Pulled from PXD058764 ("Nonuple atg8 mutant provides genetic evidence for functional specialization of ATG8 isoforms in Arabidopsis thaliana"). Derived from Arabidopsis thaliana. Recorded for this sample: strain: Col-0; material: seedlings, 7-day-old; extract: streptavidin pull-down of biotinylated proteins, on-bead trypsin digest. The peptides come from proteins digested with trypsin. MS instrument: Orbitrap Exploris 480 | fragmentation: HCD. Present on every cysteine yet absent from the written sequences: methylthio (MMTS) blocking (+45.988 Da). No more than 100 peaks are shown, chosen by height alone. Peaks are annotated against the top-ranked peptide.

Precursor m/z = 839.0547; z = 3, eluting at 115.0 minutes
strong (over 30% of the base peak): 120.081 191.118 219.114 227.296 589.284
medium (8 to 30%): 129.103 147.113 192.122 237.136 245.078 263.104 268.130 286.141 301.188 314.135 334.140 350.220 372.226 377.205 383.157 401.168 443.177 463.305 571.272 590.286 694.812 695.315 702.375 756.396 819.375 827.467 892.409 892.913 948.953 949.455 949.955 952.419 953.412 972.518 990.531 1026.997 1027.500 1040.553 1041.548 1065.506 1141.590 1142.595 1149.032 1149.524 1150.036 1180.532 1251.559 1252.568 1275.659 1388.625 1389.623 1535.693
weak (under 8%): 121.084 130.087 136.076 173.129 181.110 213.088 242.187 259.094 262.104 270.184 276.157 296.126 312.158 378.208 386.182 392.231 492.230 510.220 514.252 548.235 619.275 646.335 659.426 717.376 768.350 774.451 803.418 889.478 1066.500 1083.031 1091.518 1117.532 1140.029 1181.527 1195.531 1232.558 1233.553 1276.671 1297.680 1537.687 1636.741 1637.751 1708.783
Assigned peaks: Imm-F (120.081), Imm-F 13C (121.084), y1-H2O (129.103), y1-NH3 (130.087), y1 (147.113), a2 (191.118), a2 13C (192.122), internal PD (213.088), b2 (219.114), internal K[Formyl]L-CO (242.187), internal DE (245.078), internal FD (263.104), internal K[Formyl]L (270.184), y2 (276.157), y5-H2O++ (286.141), internal PDT-H2O (296.126), internal PDT (314.135), b3 (334.140), y3 (377.205), y3 13C (378.208), internal DEK[Formyl]-H2O (383.157), internal TFH (386.182), internal DEK[Formyl] (401.168), internal PDTE (443.177), y4 (492.230), internal DEK[Formyl]L (514.252), internal FDEK[Formyl] (548.235), y5-H2O (571.272), y5 (589.284), y5 13C (590.286), b5 (619.275), y12++ (694.812), y12++ 13C (695.315), y6 (702.375), y13++ (768.350), y7 (803.418), y15++ (892.409), y15++ 13C (892.913), y16++ (948.953), y16++ 13C (949.455), y16++ 13C2 (949.955), y8 (952.419), y17++ (1026.997), y17++ 13C (1027.500), y9 (1065.506), y9 13C (1066.500), y18++ (1091.518), y19-H2O++ (1140.029), y19++ (1149.032), y19++ 13C (1149.524), y19++ 13C2 (1150.036), y10 (1180.532), y10 13C (1181.527), y11-H2O (1233.553), y11 (1251.559), y11 13C (1252.568), y12 (1388.625), y12 13C (1389.623), y13 (1535.693), y14 (1636.741), y14 13C (1637.751)
Assignment: AFDEK[Formyl]LFTFHADICTLPDTEK
P(correct): 90%
Modified residues: formylation on K5 | Chemical formula: C113H167N25O36S2 | Monoisotopic mass: 2514.1447 Da | Mass error: -1.0 ppm | Backbone bonds with an ion: 19 of 20 | Neutral mass: 2514.142 Da | Order taken from the database: A1-F2